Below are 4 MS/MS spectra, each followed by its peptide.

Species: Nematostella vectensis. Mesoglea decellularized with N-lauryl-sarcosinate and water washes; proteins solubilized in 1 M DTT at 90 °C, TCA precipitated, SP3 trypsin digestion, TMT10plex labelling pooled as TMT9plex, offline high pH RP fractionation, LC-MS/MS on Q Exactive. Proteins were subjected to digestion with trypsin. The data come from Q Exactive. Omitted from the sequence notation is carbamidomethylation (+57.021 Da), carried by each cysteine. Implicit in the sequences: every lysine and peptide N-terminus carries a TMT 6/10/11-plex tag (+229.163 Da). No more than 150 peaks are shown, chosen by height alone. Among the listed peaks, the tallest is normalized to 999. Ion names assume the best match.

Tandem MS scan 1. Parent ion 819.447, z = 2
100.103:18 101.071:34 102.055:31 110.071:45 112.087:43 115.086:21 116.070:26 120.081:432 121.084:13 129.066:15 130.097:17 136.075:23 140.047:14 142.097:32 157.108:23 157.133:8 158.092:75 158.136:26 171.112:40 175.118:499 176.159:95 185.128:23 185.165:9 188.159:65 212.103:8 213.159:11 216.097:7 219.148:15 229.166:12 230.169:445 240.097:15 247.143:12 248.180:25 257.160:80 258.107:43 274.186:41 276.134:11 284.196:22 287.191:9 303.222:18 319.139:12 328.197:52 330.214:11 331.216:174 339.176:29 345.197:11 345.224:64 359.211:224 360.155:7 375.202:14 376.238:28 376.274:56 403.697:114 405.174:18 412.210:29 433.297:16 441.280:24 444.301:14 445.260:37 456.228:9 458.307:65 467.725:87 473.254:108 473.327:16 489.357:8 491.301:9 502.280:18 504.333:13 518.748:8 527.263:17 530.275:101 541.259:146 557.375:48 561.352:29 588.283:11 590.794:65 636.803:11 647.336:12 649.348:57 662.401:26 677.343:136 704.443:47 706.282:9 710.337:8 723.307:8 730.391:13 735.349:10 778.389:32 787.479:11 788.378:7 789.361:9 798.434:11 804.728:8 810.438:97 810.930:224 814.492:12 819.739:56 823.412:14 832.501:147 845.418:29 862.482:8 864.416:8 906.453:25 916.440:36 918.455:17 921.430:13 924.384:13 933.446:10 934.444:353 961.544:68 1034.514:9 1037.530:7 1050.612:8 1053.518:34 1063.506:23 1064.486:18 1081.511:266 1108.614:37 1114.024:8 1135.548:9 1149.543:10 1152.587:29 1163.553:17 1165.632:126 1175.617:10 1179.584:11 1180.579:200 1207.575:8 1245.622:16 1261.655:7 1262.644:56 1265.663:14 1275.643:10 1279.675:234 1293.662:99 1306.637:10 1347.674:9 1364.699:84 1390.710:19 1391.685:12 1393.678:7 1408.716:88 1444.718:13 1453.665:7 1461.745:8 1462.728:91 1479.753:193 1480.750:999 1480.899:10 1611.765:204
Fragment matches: 175.118 = y1 +R; 274.186 = y2 +V; 345.224 = y3 +A; 458.307 = y4 +L; 557.375 = y5 +V; 704.443 = y6 +F; 832.501 = y7 +Q; 961.544 = y8 +E; 1108.614 = y9 +F; 1165.632 = y10 +G; 1279.675 = y11 +N; 359.211 = b1 +E; 473.254 = b2 +N; 530.275 = b3 +G; 677.343 = b4 +F; 934.444 = b6 +EQ; 1081.511 = b7 +F; 1180.579 = b8 +V; 1293.662 = b9 +L; 1364.699 = b10 +A; 157.108 = y1-H2O; 158.092 = y1-NH3; 257.160 = y2-NH3; 328.197 = y3-NH3; 441.280 = y4-NH3; 1261.655 = y11-H2O; 1262.644 = y11-NH3; 456.228 = b2-NH3; 788.378 = b5-H2O; 789.361 = b5-NH3; 916.440 = b6-H2O; 1063.506 = b7-H2O; 1064.486 = b7-NH3; 1163.553 = b8-NH3; 1275.643 = b9-H2O; 1347.674 = b10-NH3; 331.216 = a1; 445.260 = a2; 502.280 = a3; 649.348 = a4; 906.453 = a6; 1053.518 = a7; 1152.587 = a8; 1265.663 = a9; 810.438 = prec-H2O++; 810.930 = prec-NH3++; 157.133 = internal-LA-CO; 171.112 = internal-AV; 185.128 = internal-LA; 185.165 = internal-VL-CO; 213.159 = internal-VL; 219.148 = internal-FV-CO; 240.097 = internal-EQ-H2O; 247.143 = internal-FV; 258.107 = internal-EQ; 276.134 = internal-QF; 284.196 = internal-VLA; 319.139 = internal-NGF; 375.202 = internal-QFV; 405.174 = internal-FEQ; 101.071 = imm(Q); 102.055 = imm(E); 112.087 = imm(R-NH3); 120.081 = imm(F); 230.169 = intact tag; 121.084 = imm(F) isotope
Putative peptide: ENGFEQFVLAVR
Assignment confidence: 99%
Modifications: only the fixed ones

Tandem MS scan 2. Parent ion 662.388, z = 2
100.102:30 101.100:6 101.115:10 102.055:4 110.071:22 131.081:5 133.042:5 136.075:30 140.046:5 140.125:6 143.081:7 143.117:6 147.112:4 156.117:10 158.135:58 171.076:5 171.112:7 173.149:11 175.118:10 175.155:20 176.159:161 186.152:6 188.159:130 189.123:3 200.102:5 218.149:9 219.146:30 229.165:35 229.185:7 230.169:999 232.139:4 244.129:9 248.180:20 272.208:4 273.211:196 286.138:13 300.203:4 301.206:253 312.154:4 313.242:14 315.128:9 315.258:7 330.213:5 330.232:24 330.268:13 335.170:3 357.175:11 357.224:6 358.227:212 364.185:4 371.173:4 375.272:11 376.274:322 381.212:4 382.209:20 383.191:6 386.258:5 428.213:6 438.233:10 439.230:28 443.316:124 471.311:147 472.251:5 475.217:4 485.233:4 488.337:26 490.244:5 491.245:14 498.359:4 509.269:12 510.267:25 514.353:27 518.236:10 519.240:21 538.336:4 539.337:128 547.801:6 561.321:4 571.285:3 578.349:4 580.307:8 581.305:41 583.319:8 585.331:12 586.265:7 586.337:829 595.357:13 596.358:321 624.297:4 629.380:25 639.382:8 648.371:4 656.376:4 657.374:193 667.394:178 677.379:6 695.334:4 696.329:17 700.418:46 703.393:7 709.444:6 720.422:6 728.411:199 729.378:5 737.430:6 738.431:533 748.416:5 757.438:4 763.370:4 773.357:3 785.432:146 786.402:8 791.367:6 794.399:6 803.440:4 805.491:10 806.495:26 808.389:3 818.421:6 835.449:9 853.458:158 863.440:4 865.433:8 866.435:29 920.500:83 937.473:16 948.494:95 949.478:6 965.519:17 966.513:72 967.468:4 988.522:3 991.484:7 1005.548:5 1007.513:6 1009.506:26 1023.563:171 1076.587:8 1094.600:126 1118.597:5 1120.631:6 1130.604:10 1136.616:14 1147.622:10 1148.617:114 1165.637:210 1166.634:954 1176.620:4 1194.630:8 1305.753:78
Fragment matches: 376.274 = y1 +K; 539.337 = y2 +Y; 596.358 = y3 +G; 667.394 = y4 +A; 738.431 = y5 +A; 853.458 = y6 +D; 1023.563 = y8 +GL; 301.206 = b1 +A; 358.227 = b2 +G; 471.311 = b3 +L; 586.337 = b4 +D; 657.374 = b5 +A; 728.411 = b6 +A; 785.432 = b7 +G; 948.494 = b8 +Y; 578.349 = y3-H2O; 835.449 = y6-H2O; 1005.548 = y8-H2O; 273.211 = a1; 330.232 = a2; 443.316 = a3; 629.380 = a5; 700.418 = a6; 757.438 = a7; 920.500 = a8; 143.081 = internal-AA; 143.117 = internal-GL-CO; 171.112 = internal-GL; 200.102 = internal-AAG; 286.138 = internal-GLD; 315.128 = internal-DAAG; 357.175 = internal-GLDA; 136.075 = imm(Y); 230.169 = intact tag
Putative peptide: AGLDAAGYK
Assignment confidence: 99%
Modifications: only the fixed ones

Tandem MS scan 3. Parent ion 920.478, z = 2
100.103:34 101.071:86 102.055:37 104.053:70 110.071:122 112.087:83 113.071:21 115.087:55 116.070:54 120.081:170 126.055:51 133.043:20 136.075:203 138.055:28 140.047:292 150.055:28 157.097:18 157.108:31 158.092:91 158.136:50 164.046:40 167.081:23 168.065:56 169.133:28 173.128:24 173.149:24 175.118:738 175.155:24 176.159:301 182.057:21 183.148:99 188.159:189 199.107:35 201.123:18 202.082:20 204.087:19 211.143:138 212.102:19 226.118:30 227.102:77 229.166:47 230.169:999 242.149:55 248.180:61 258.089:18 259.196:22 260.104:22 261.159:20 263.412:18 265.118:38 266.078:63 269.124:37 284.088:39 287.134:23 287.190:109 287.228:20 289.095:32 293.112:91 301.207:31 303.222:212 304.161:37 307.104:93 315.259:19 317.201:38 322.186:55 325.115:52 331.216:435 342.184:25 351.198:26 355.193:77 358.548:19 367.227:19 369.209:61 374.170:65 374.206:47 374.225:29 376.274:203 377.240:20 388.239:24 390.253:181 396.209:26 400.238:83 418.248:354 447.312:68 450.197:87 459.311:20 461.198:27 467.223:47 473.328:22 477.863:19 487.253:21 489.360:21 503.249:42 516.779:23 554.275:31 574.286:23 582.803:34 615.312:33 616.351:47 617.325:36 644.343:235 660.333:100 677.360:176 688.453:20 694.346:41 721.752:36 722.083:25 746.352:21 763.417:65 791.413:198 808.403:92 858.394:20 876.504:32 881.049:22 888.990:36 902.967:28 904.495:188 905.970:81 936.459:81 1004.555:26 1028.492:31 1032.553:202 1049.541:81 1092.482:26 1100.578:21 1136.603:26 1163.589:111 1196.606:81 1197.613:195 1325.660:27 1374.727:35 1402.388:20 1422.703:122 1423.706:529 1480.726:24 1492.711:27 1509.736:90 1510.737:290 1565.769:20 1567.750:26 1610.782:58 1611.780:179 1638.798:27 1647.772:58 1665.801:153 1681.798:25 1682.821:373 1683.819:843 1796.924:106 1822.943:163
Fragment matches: 175.118 = y1 +R; 304.161 = y2 +E; 467.223 = y3 +Y; 677.360 = y5 +PL; 808.403 = y6 +M; 936.459 = y7 +Q; 1049.541 = y8 +L; 1196.606 = y9 +F; 1325.660 = y10 +E; 1422.703 = y11 +P; 1509.736 = y12 +S; 331.216 = b1 +T; 418.248 = b2 +S; 644.343 = b4 +PE; 791.413 = b5 +F; 904.495 = b6 +L; 1032.553 = b7 +Q; 1163.589 = b8 +M; 157.108 = y1-H2O; 158.092 = y1-NH3; 287.134 = y2-NH3; 450.197 = y3-NH3; 660.333 = y5-NH3; 1492.711 = y12-NH3; 400.238 = b2-H2O; 303.222 = a1; 390.253 = a2; 616.351 = a4; 763.417 = a5; 876.504 = a6; 1004.555 = a7; 342.184 = internal-MPL; 374.170 = internal-PEF; 374.206 = internal-PLY; 461.198 = internal-SPEF; 487.253 = internal-PEFL; 503.249 = internal-PLYE; 615.312 = internal-PEFLQ; 746.352 = internal-PEFLQM; 101.071 = imm(Q); 102.055 = imm(E); 104.053 = imm(M); 112.087 = imm(R-NH3); 120.081 = imm(F); 136.075 = imm(Y); 230.169 = intact tag
Putative peptide: TSPEFLQMPLYER
Assignment confidence: 99%
Modifications: only the fixed ones

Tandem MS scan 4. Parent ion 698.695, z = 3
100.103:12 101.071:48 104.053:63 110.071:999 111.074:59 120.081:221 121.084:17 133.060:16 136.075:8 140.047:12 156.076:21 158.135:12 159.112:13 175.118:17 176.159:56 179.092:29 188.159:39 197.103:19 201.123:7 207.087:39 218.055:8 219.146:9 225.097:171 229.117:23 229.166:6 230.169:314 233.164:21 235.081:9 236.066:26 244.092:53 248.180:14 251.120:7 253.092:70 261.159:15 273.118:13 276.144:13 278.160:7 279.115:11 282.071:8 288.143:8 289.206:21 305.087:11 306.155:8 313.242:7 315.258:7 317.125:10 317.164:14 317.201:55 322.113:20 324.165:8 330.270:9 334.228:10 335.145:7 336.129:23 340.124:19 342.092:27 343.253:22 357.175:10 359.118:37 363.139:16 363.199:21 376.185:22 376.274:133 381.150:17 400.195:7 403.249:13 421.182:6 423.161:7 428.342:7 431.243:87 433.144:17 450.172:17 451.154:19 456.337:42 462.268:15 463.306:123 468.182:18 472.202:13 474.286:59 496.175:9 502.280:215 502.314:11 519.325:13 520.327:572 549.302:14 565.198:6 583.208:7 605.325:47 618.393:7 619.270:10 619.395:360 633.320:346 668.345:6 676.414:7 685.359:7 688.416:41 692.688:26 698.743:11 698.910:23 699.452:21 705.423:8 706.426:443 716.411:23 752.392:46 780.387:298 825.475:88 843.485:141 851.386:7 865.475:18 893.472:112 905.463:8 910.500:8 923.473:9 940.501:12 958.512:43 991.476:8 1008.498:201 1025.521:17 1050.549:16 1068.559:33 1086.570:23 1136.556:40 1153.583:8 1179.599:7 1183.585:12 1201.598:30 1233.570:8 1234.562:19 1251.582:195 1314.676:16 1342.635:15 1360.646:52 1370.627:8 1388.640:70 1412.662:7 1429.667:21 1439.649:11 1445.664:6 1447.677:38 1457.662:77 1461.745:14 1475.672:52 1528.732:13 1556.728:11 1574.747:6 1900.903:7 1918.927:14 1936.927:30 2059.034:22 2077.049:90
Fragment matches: 376.274 = y1 +K; 463.306 = y2 +S; 520.327 = y3 +G; 619.395 = y4 +V; 706.426 = y5 +S; 843.485 = y6 +H; 958.512 = y7 +D; 1086.570 = y8 +Q; 1201.598 = y9 +D; 1314.676 = y10 +L; 1461.745 = y11 +F; 317.201 = b1 +S; 431.243 = b2 +N; 502.280 = b3 +A; 633.320 = b4 +M; 780.387 = b5 +F; 893.472 = b6 +L; 1008.498 = b7 +D; 1136.556 = b8 +Q; 1251.582 = b9 +D; 1388.640 = b10 +H; 1475.672 = b11 +S; 1574.747 = b12 +V; 502.314 = y3-H2O; 688.416 = y5-H2O; 825.475 = y6-H2O; 940.501 = y7-H2O; 1068.559 = y8-H2O; 1183.585 = y9-H2O; 991.476 = b7-NH3; 1233.570 = b9-H2O; 1234.562 = b9-NH3; 1370.627 = b10-H2O; 1457.662 = b11-H2O; 1556.728 = b12-H2O; 851.386 = b14-NH3++; 289.206 = a1; 403.249 = a2; 474.286 = a3; 605.325 = a4; 752.392 = a5; 865.475 = a6; 1360.646 = a10; 1447.677 = a11; 692.688 = prec-H2O+++; 197.103 = internal-HS-CO; 201.123 = internal-LD-CO; 207.087 = internal-HS-H2O; 225.097 = internal-HS; 229.117 = internal-LD; 233.164 = internal-FL-CO; 244.092 = internal-DQ; 251.120 = internal-MF-CO; 253.092 = internal-DH; 261.159 = internal-FL; 279.115 = internal-MF; 306.155 = internal-HSV-H2O; 317.125 = internal-NAM; 322.113 = internal-DHS-H2O; 324.165 = internal-HSV; 340.124 = internal-DHS; 357.175 = internal-LDQ; 359.118 = internal-DQD; 376.185 = internal-FLD; 381.150 = internal-QDH; 468.182 = internal-QDHS; 472.202 = internal-LDQD; 496.175 = internal-DQDH; 101.071 = imm(Q); 104.053 = imm(M); 110.071 = imm(H); 120.081 = imm(F); 230.169 = intact tag; 111.074 = imm(H) isotope; 121.084 = imm(F) isotope
Putative peptide: SNAMFLDQDHSVGSK
Assignment confidence: 99%
Modifications: only the fixed ones